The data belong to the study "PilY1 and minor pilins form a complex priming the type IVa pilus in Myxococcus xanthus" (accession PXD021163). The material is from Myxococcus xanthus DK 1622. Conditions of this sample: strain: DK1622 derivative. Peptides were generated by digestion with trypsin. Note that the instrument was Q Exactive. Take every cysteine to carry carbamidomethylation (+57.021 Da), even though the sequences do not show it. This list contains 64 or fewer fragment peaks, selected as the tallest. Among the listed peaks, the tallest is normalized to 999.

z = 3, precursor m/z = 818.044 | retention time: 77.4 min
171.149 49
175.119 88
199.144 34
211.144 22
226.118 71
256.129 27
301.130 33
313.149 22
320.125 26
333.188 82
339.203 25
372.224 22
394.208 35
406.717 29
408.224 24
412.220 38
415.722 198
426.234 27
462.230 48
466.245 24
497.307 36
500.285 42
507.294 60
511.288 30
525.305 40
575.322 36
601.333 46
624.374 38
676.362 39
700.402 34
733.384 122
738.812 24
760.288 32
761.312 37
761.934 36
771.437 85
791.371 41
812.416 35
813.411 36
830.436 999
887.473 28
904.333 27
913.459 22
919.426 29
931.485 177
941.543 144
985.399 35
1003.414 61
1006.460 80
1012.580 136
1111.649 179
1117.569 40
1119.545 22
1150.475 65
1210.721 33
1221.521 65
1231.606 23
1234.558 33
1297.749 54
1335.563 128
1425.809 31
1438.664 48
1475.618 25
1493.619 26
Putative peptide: SGSN[Deamidated]EFHGSVFANWTPGTLEGTR (85%)
Chemical formula: C107H154N30O37; Calculated mass: 2451.1091 Da; Intensity explained: 55%; Residues the ladder does not order: S1-H7, G8-V10, T18-L19, G21-T22
Annotated peaks:
171.149 49 none
175.119 88 y1
199.144 34 none
211.144 22 none
226.118 71 none
256.129 27 internal TPG
301.130 33 internal NW
313.149 22 none
320.125 26 none
333.188 82 y3
339.203 25 none
372.224 22 none
394.208 35 none
406.717 29 y8-H2O^2
408.224 24 none
412.220 38 none
415.722 198 y8^2
426.234 27 none
462.230 48 y4
466.245 24 y9^2
497.307 36 none
500.285 42 none
507.294 60 none
511.288 30 none
525.305 40 none
575.322 36 none
601.333 46 none
624.374 38 none
676.362 39 y6
700.402 34 none
733.384 122 y7
738.812 24 none
760.288 32 b7
761.312 37 none
761.934 36 none
771.437 85 none
791.371 41 none
812.416 35 none
813.411 36 y8-NH3
830.436 999 y8
887.473 28 none
904.333 27 none
913.459 22 none
919.426 29 none
931.485 177 y9
941.543 144 none
985.399 35 b10-H2O
1003.414 61 b10
1006.460 80 none
1012.580 136 none
1111.649 179 none
1117.569 40 y10
1119.545 22 none
1150.475 65 b11
1210.721 33 none
1221.521 65 b12
1231.606 23 y11
1234.558 33 none
1297.749 54 none
1335.563 128 b13
1425.809 31 none
1438.664 48 none
1475.618 25 none
1493.619 26 none